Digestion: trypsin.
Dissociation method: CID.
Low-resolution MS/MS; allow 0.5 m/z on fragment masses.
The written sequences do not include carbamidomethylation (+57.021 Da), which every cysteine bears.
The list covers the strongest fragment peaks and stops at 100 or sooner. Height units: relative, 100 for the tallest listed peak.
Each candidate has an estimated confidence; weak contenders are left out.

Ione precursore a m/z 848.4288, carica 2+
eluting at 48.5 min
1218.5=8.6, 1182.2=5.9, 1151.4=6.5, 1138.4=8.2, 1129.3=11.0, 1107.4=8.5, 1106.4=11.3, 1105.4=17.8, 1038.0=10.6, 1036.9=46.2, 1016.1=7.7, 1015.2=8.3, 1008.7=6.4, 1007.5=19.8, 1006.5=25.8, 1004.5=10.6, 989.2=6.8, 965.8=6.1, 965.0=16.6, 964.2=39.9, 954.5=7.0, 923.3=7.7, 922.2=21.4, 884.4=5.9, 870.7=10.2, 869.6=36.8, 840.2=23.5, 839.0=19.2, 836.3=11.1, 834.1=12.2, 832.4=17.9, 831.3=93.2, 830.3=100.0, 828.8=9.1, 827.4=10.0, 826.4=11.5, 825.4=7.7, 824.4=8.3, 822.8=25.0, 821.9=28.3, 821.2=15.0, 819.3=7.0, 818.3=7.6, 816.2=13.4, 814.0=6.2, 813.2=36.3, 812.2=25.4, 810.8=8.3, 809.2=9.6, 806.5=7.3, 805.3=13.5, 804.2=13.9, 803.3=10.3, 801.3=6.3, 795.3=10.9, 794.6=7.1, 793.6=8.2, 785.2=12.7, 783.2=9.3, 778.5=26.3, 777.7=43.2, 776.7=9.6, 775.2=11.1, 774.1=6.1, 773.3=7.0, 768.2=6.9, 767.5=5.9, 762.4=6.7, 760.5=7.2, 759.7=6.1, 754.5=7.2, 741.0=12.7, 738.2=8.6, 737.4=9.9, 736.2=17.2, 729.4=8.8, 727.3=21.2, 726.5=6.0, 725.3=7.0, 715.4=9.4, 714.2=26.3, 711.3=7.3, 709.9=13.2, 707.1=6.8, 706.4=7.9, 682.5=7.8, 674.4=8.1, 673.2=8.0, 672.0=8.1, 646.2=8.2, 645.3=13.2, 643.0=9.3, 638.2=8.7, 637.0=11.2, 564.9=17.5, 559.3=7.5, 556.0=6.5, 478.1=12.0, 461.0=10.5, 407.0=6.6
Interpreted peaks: y5+ (714.2); y7+ (1006.5); y8+ (1105.4); y9+ (1218.5); y10++ (645.3); y11++ (709.9); b3+ (407.0); b4+ (478.1); b9+ (1138.4); b7-NH3+ (836.3); b4-NH3+ or y3+ (461.0); y5+ 13C (715.4); y7+ 13C (1007.5); y8+ 13C (1106.4)
Hits:
- NYEAIVYERPWQK | 99%
Modifications: none
Monoisotopic mass: 1694.8417 Da
Mass error: +0.8 ppm
Matched intensity: 14%
Observed mass: 1694.843 Da
Residues whose order the peaks leave open: N1-Y2, Y7-E8, P10-K13